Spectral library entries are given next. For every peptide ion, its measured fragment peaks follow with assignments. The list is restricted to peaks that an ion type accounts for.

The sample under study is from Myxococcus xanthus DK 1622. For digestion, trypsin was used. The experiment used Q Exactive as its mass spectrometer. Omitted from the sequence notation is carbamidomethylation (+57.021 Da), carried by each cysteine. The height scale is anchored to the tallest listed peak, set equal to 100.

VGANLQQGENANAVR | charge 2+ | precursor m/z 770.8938
129.103 16 a2
157.097 11 b2
175.119 46 y1
186.087 10 AN internal
228.135 14 b3
243.108 29 GAN internal
342.177 15 b4
356.193 31 NLQ internal
455.260 13 b5
530.305 10 y5
644.348 29 y6
830.408 100 y8
958.469 79 y9
1086.528 56 y10
1199.605 33 y11
Confidence: confident

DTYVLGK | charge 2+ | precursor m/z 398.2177
72.082 22 imm(V)
74.061 20 imm(T)
84.081 16 imm(K-NH3)
86.097 100 imm(L/I)
88.040 19 a1
129.102 24 y1-H2O
130.086 9 y1-NH3
136.076 64 imm(Y)
147.113 20 y1
186.123 9 y2-H2O
189.087 75 a2
199.071 7 b2-H2O
204.134 67 y2
217.082 21 b2
235.144 19 YV-CO internal
263.139 17 YV internal
317.218 60 y3
362.134 10 b3-H2O
416.287 31 y4
579.351 29 y5
Confidence: confident

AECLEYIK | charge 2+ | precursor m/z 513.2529
84.045 16 imm(E-H2O)
84.081 19 imm(K-NH3)
86.097 100 imm(L/I)
102.055 49 imm(E)
129.102 28 y1-H2O
130.086 20 y1-NH3
133.043 36 imm(C(cam))
136.076 17 imm(Y)
147.113 45 y1
173.092 99 a2
183.078 15 b2-H2O
201.087 38 b2
246.128 19 CL-CO internal
260.197 14 y2
274.122 15 CL internal
403.164 32 ECL internal
406.195 11 LEY internal
423.260 18 y3
552.303 26 y4
665.387 20 y5
825.417 37 y6
Confidence: confident

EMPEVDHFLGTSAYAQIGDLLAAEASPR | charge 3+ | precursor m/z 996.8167
229.118 7 EV internal
233.095 8 a2
272.170 8 y2
286.140 7 IGD internal
359.204 22 y3
363.168 6 YAQ internal
430.241 20 y4
559.285 23 y5
630.319 36 y6
701.359 46 y7
814.446 40 y8
927.537 25 y9
1042.549 17 y10
1098.500 8 b9
1099.575 100 y11
1212.660 28 y12
1340.714 19 y13
1396.619 15 b13-H2O
1411.741 8 y14
1414.625 17 b13
1577.677 8 b14
1648.743 14 b15
1776.781 5 b16
Confidence: confident